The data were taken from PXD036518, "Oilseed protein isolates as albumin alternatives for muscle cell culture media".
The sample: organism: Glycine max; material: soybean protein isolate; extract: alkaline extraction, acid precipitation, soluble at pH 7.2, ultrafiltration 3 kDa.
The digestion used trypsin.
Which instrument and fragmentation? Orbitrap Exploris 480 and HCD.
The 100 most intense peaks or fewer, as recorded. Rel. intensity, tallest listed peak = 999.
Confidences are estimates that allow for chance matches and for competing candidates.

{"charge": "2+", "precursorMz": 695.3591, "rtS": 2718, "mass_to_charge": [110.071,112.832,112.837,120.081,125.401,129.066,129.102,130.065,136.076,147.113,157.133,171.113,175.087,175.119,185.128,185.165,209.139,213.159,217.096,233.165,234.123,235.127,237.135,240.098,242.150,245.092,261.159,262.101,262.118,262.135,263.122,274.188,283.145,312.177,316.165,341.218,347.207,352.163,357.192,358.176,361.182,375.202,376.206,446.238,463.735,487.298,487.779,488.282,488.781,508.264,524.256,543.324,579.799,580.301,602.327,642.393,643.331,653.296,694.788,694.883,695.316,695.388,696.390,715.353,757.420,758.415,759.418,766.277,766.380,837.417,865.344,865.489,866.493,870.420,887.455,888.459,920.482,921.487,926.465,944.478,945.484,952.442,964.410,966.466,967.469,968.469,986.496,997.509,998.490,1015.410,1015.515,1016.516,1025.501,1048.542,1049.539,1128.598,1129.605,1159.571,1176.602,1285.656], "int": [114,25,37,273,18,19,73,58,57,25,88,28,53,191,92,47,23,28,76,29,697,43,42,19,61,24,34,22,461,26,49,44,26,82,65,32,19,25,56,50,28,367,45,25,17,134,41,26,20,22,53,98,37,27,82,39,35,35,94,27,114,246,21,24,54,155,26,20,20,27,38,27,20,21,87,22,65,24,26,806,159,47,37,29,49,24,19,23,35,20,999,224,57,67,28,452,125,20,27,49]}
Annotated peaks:
y1: 175.119
y2: 274.188
y4: 487.298
y5: 602.327
y6: 758.415
y7: 887.455
y8: 944.478
y9: 1015.515
y9^2: 508.264
y10: 1128.598
b2: 262.118
b3: 375.202
b4: 446.238
y8-H2O: 926.465
y8-H2O^2: 463.735
y9-H2O: 997.509
y9-NH3: 998.490
b2-NH3: 245.092
b3-H2O: 357.192
b3-NH3: 358.176
a2: 234.123
a3: 347.207
internal-AG: 129.066
internal-LA-CO: 157.133
internal-LA: 185.128
internal-FL-CO: 233.165
internal-LAG: 242.150
internal-FL: 261.159
F immonium: 120.081
a2 iso1: 235.127
b2 iso1: 263.122
b3 iso1: 376.206
y6 iso1: 759.418
y7 iso1: 888.459
y8 iso1: 945.484
y9 iso1: 1016.516
y10 iso1: 1129.605
Best hit: NFLAGEK[Formyl]DNVVR (0.90)
Modified residues: formylation on K7 | Theoretical neutral mass: 1388.7048 Da | Precursor mass error: -0.8 ppm | Matched intensity: 69% | Backbone bonds with an ion: 9 of 11 | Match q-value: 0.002 | Precursor neutral mass: 1388.704 Da